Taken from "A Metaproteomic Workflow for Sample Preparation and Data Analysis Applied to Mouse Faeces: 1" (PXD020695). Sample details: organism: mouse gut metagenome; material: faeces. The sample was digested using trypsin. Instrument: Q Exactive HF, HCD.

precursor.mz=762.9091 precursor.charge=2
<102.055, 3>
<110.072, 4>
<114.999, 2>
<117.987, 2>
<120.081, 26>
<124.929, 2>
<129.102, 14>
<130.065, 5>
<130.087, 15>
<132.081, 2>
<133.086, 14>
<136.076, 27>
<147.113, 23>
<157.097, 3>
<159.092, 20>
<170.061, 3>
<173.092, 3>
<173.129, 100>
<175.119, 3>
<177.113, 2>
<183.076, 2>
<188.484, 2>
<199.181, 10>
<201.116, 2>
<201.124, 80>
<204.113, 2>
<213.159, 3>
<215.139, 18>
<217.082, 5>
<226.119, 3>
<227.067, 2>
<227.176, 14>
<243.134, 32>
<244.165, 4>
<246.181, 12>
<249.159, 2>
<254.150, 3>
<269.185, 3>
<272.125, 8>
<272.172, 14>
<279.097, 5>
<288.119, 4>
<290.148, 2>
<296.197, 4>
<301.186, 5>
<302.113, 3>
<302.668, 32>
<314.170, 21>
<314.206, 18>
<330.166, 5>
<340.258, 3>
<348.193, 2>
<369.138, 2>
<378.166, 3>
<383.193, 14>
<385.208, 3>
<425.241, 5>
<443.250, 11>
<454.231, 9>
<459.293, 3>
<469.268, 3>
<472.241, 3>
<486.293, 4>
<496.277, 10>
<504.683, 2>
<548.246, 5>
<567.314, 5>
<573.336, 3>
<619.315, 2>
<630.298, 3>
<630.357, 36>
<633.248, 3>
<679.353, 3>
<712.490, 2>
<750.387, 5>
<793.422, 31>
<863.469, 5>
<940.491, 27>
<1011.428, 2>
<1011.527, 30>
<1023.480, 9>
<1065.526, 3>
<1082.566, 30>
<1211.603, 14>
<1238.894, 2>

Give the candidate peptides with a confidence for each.
1. SIIEAAFYGNNVVK (confidence 0.99)

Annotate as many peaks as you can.
- 173.129: a2
- 201.124: b2
- 630.357: y6
- 243.134: int. IE
- 793.422: y7
- 1011.527: y9
- 1082.566: y10
- 940.491: y8
- 136.076: immonium Y
- 120.081: immonium F
- 147.113: y1
- 314.170: int. IEA
- 215.139: int. IE-28
- 314.206: b3
- 130.087: y1-17
- 1211.603: y11
- 227.176: int. II
- 129.102: y1-18
- 246.181: y2
- 443.250: b4
- 496.277: b5-18
- 199.181: int. II-28
- 272.125: int. EAA
- 425.241: b4-18
- 567.314: b6-18
- 296.197: b3-18
- 459.293: y4
- 102.055: immonium E
- 573.336: y5
- 385.208: int. IEAA
- 290.148: int. AAF

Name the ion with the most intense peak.
The m/z 173.129 peak is a2, meaning the first 2 residues (SI), charge 1+, minus CO.

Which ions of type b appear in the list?
b2, b3 and b4.

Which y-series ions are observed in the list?
y1, y2, y4, y5, y6, y7, y8, y9, y10 and y11.

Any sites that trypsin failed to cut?
It has none.